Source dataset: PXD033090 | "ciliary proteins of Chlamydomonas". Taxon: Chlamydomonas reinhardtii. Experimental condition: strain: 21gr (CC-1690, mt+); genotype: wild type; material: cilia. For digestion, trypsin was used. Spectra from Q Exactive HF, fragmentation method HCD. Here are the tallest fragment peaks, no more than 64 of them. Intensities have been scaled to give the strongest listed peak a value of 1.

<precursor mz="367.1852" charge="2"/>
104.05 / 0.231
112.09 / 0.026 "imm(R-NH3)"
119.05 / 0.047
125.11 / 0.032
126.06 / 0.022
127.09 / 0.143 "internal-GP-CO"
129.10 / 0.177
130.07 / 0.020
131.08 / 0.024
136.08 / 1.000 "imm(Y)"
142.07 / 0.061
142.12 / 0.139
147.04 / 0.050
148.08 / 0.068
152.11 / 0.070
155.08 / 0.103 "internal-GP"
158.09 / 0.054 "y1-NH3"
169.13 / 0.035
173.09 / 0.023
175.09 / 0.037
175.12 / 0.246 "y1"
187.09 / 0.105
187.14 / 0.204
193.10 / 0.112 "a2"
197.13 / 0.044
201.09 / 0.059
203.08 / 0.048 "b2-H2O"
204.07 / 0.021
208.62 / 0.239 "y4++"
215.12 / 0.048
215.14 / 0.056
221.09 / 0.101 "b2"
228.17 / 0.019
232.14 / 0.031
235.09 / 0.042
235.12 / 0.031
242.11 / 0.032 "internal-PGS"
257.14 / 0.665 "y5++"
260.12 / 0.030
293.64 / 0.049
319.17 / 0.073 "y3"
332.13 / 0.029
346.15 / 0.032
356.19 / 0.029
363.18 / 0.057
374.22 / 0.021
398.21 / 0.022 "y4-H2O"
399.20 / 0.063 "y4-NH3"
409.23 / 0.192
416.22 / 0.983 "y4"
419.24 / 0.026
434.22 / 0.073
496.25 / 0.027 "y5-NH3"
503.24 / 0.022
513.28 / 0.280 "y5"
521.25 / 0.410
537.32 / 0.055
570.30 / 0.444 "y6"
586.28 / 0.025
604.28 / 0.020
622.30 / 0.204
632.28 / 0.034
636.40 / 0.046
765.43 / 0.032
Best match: YGPPGSR
Estimated confidence: 0.98
Mods: none
Formula: C32H48N10O10